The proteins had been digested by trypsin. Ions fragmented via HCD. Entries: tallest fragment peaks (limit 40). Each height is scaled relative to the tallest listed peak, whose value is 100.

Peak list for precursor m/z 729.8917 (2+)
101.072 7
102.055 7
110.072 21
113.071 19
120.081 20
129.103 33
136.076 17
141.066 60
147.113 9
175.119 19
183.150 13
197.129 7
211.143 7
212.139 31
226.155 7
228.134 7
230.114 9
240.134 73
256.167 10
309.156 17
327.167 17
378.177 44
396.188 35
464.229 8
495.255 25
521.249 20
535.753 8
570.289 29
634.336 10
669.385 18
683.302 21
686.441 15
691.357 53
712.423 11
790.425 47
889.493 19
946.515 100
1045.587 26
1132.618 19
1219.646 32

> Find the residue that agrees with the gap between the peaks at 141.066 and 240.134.
They sit 99.068 apart, and that matches valine (V) (residue mass 99.068).

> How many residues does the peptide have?
15 residues.

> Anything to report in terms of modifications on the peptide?
Yes. Mods: carbamylation on the N-terminus.

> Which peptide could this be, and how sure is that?
(+43.01)-PVSSVGVVGLGTMGR (confidence 99%)

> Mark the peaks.
a1 (113.071); b1 (141.066); y1 (175.119); a2 (212.139); GLG internal (228.134); b2 (240.134); VGV internal (256.167); b3-H2O (309.156); b3 (327.167); b4-H2O (396.188); y4 (464.229); b5-H2O (495.255); y5 (521.249); b6 (570.289); y6 (634.336); y7 (691.357); y8 (790.425); y9 (889.493); y10 (946.515); y11 (1045.587); y12 (1132.618); y13 (1219.646)

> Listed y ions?
y1, y4, y5, y6, y7, y8, y9, y10, y11, y12 and y13.

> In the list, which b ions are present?
b1, b2, b3 and b6.

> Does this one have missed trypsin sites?
Zero.

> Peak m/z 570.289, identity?
m/z 570.289 is assigned as b6, that is, the first 6 residues (PVSSVG), charge 1+.